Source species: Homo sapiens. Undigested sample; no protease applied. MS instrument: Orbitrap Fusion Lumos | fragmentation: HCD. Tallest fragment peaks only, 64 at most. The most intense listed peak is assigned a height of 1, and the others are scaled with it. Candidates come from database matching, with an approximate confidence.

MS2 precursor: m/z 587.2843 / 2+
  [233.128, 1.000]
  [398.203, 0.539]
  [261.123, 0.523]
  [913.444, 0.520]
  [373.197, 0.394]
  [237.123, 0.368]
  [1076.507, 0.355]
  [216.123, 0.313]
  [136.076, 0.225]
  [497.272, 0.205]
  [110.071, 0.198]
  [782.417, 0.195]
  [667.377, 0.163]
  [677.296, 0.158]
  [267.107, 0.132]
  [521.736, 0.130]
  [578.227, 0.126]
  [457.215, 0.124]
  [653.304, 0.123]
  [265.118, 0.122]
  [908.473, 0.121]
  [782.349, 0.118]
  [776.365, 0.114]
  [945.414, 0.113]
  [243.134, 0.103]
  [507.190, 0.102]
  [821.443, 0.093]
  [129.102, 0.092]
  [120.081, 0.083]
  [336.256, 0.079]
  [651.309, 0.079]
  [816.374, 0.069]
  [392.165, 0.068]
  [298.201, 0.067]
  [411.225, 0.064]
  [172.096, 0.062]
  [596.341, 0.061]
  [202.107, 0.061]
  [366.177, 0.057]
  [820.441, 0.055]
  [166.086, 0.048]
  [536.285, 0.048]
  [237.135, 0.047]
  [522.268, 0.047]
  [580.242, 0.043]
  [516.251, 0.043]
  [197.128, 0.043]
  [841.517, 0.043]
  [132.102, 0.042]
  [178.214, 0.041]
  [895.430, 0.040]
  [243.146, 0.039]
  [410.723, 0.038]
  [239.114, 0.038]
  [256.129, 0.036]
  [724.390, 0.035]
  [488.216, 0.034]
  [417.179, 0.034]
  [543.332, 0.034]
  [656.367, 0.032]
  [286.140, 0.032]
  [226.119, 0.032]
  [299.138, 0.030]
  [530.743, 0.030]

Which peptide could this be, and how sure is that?
  PYMDAVVHEI 99%

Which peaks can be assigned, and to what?
233.128: a2 | 398.203: y3 | 261.123: b2 | 913.444: y8 | 1076.507: y9 | 136.076: Imm-Y | 497.272: y4 | 110.071: Imm-H | 667.377: y6 | 677.296: b6 | 267.107: internal-HE | 521.736: b9^2 | 578.227: b5 | 457.215: b8^2 | 776.365: b7 | 243.134: y2-18 | 507.190: b4 | 392.165: b3 | 596.341: y5 | 366.177: internal-VHE | 237.135: internal-VH | 132.102: y1 | 239.114: internal-HE-28 | 417.179: internal-MDAV | 286.140: internal-DAV

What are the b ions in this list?
b2, b3, b4, b5, b6, b7, b8 and b9.